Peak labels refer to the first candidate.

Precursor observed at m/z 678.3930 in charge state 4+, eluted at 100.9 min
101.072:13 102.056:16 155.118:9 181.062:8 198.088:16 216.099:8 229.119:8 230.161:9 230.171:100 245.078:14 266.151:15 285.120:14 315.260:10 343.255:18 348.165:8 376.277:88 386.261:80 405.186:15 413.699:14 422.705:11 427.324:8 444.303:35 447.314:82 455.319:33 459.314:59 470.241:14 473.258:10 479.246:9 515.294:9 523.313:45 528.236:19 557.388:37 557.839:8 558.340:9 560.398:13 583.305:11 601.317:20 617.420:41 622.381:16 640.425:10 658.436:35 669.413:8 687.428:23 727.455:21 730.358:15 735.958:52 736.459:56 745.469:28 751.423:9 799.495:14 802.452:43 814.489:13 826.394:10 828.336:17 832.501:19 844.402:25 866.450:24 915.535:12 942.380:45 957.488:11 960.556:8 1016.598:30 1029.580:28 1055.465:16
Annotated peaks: y1 +K[TMT6plex] at 376.277, y2 +A at 447.314, y3 +L at 560.398, y4 +G at 617.420, y8 at 1016.598, y9(2+) +K[TMT6plex] at 687.428, y10(2+) +P at 735.958, b1 +[TMT6plex]-L at 343.255, b2 +T at 444.303, b3 +L at 557.388, b4 +T at 658.436, b4-H2O at 640.425, b5-H3PO4 at 727.455, b6-H3PO4 at 814.489, b8-H3PO4 at 1029.580, a1 at 315.260, imm. Q at 101.072, whole tag at 230.171, y10(2+) 13C at 736.459
Leading candidate: [TMT6plex]-LTLTS[Phospho]SQSLPK[TMT6plex]PSSQGLAK[TMT6plex]
Confidence: 60%
Lower-ranked matches: [TMT6plex]-LTLTSS[Phospho]QSLPK[TMT6plex]PSSQGLAK[TMT6plex] (confidence 35%)
Positional isomers that this scan does not fully resolve.
From protein: Hyccin (Hycc1, Q6P9N1) | Species: Mus musculus

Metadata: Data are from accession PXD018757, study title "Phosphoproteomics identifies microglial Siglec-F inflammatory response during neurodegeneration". The biological source of the sample is Mus musculus. Experimental condition: method: TMT labelled, phosphopeptide enrichment, LC-MS/MS. Protease used: trypsin. For these spectra the fragmentation method was HCD.